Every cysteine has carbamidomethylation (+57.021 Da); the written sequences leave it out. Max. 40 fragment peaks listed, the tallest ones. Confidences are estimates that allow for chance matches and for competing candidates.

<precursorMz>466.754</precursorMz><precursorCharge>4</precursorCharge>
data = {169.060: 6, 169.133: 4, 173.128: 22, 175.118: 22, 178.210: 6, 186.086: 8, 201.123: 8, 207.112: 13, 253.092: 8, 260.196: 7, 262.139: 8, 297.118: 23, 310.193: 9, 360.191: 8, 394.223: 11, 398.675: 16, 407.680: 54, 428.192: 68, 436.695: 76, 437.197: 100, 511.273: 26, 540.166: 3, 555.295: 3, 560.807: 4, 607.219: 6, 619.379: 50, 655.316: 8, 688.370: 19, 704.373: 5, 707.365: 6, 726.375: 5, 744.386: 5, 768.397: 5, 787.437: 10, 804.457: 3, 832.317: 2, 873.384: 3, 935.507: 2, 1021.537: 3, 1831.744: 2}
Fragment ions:
  173.128 a2
  201.123 b2
  394.223 y7^2+
  511.273 y9^2+
  555.295 y15^3+
  560.807 y10^2+
  688.370 y6
  726.375 b7-18
  744.386 b7
  768.397 y14^2+
  787.437 y7
  1021.537 y9
Candidate sequences:
1) SLKEGQTVSFVAERGQK - 90%
Molecular formula: C80H134N24O27
Calculated mass: 1862.9850 Da
Bonds covered: 6 of 16
Measured neutral mass: 1862.987 Da
Residues the ladder does not order: S1-L2, E4-T7, S9-F10, A12-K17

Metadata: Cleaved with trypsin. Precursors were fragmented using HCD; instrument: Orbitrap Fusion Lumos.